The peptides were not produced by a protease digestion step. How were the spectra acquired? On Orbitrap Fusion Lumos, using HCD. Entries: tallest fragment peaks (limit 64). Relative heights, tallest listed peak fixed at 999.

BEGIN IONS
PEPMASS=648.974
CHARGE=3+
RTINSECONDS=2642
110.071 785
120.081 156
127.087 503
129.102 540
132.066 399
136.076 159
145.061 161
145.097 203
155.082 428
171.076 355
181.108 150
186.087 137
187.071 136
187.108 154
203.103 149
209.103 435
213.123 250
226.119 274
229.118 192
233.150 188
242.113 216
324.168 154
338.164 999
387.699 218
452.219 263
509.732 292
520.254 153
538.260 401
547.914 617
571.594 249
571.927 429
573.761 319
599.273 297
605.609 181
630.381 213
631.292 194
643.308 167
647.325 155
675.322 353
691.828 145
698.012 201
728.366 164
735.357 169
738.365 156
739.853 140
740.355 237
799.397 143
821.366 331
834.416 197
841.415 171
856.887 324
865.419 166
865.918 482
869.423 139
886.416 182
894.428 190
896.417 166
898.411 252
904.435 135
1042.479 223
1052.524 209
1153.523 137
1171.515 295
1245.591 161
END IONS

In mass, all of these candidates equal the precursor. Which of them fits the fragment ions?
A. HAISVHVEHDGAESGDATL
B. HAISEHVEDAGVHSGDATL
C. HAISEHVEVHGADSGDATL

Selected: B, HAISEHVEDAGVHSGDATL.

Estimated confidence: very strong, 99%
Explained peaks:
233.150: y(2)
799.397: y(8)
1042.479: y(11)
1171.515: y(12)
904.435: y(18)++
209.103: b(2)
538.260: b(5)
675.322: b(6)
338.164: b(6)++
387.699: b(7)++
452.219: b(8)++
509.732: b(9)++
573.761: b(11)++
1245.591: b(12)
691.828: b(13)++
821.366: b(16)++
856.887: b(17)++
1153.523: y(12)-H2O
520.254: b(5)-H2O
898.411: b(18)-H2O++
181.108: a(2)
647.325: a(6)
145.061: internal-SG
187.071: internal-DA
229.118: internal-VE
324.168: internal-VHS
110.071: immonium H